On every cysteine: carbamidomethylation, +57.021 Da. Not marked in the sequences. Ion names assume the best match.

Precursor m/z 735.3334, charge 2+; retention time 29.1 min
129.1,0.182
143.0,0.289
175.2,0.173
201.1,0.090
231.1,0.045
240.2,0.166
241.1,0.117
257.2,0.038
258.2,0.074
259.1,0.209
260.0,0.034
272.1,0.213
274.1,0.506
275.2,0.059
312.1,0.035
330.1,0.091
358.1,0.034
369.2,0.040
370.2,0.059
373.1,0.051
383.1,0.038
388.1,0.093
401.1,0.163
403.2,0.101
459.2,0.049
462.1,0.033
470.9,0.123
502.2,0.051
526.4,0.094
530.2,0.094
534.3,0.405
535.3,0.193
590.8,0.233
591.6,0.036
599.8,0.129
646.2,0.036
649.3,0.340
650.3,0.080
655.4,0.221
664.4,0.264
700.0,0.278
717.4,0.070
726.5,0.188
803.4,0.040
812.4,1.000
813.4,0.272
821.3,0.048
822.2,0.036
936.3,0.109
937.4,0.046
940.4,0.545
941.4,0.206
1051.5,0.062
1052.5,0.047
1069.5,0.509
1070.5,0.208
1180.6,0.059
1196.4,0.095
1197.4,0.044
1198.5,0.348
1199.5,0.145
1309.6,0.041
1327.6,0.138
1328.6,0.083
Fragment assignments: 175.2 y1+ +R | 274.1 y2+ +V | 403.2 y3+ +E | 534.3 y4+ +M | 649.3 y5+ +D | 812.4 y6+ +Y | 940.4 y7+ +K | 470.9 y7++ | 1069.5 y8+ +E | 1198.5 y9+ +E | 599.8 y9++ | 1327.6 y10+ +E | 664.4 y10++ | 700.0 y11++ +A | 143.0 b2+ +AA | 272.1 b3+ +E | 401.1 b4+ +E | 530.2 b5+ +E | 821.3 b7+ +KY | 936.3 b8+ +D | 1196.4 b10+ +ME | 257.2 y2-NH3+ | 1051.5 y8-H2O+ | 526.4 y8-H2O++ | 1180.6 y9-H2O+ | 1309.6 y10-H2O+ | 655.4 y10-H2O++ | 383.1 b4-H2O+ | 803.4 b7-H2O+ | 373.1 a4+ | 502.2 a5+ | 726.5 prec-H2O++ | 535.3 y4+ isotope | 650.3 y5+ isotope | 813.4 y6+ isotope | 937.4 b8+ isotope | 941.4 y7+ isotope | 1052.5 y8-H2O+ isotope | 1070.5 y8+ isotope | 1197.4 b10+ isotope | 1199.5 y9+ isotope | 1328.6 y10+ isotope
Match: AAEEEKYDMEVR, almost certain, 99%
Modified residues: none | Molecular formula: C61H96N16O24S | Theoretical neutral mass: 1468.6504 Da | Mass error: +1.2 ppm | Explained intensity: 82% | Cleavages seen: 11 of 11 | Protein: Troponin I, fast skeletal muscle (TNNI2, P48788) | Location: 74-85 | Species: Homo sapiens | Neutral mass: 1468.652 Da

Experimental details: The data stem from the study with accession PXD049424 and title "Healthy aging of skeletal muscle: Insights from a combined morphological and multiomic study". The biological material was derived from Homo sapiens. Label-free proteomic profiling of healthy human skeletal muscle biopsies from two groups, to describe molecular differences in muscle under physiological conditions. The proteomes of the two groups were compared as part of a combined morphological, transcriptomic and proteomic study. Sample conditions: material: skeletal muscle biopsy; clinical group: healthy (no neuromuscular disorder); extract: whole tissue protein lysate, tryptic digest. Proteins were cut into peptides with trypsin. Instrument and fragmentation method: Orbitrap Fusion Lumos, HCD. Expect fragment mass errors of up to 0.5 m/z.